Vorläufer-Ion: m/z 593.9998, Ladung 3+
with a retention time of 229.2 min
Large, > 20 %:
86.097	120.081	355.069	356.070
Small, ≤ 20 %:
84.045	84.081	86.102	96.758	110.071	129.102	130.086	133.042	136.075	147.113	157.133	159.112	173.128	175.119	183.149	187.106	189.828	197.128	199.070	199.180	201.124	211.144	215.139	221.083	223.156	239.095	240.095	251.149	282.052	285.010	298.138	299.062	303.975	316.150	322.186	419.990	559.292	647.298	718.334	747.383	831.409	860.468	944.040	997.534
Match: ISDLGLAIHIPSSETVK (0.90)
Molecular formula: C79H134N20O26
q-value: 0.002
Protein match: G protein-coupled receptor kinase (TRIADDRAFT_28308, B3S3B4)
Residues: 329-345
Measured neutral mass: 1778.978 Da
Order not shown by the fragments: I1-S2, L4-I8, P11-V16
Interpreted peaks:
  84.05 E-H2O immonium
  84.08 K-NH3 immonium
  86.10 L/I immonium
  110.07 H immonium
  129.10 y1-H2O
  130.09 y1-NH3
  147.11 y1
  173.13 a2
  183.15 int IP-CO
  201.12 b2
  211.14 int IP
  223.16 int IH-CO
  251.15 int IH
  298.14 b3-H2O
  316.15 b3
  322.19 int AIH
  747.38 y7
  860.47 y8
  997.53 y9

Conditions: Sample organism: Trichoplax sp. H2. The sample: material: whole animals. The proteins had been digested by trypsin. Data were collected with HCD fragmentation on Q Exactive.